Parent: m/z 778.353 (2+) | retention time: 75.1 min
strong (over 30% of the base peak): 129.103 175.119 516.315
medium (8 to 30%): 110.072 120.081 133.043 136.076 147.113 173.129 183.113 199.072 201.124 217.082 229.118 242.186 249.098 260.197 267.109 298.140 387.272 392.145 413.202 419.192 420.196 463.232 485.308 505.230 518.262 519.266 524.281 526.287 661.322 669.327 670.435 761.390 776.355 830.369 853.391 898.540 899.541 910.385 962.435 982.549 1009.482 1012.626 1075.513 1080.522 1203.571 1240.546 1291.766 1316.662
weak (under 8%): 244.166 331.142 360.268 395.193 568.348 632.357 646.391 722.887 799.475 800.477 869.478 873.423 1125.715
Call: DTVC[Carbamidomethyl]AGVTSAMNMAK - almost certain
Modified residues: carbamidomethylation on C4; Molecular formula: C61H106N18O23S3; Calculated mass: 1554.6840 Da; Intensity explained: 25%; Species: Mus musculus; Precursor neutral mass: 1554.691 Da
Identified fragments: [(129.103, "y1-H2O"), (133.043, "imm C(cam)"), (147.113, "y1"), (199.072, "b2-H2O"), (201.124, "y2-NH3"), (217.082, "b2"), (298.140, "b3-H2O"), (463.232, "y4"), (853.391, "y8"), (962.435, "b10"), (1009.482, "y10"), (1080.522, "y11"), (1240.546, "y12")]

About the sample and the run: Origin (species): Mus musculus. Conditions of this sample: genotype: wild type; health: healthy. Enzymatic digestion was performed using trypsin. Note that the data were acquired on Q Exactive HF-X with HCD fragmentation.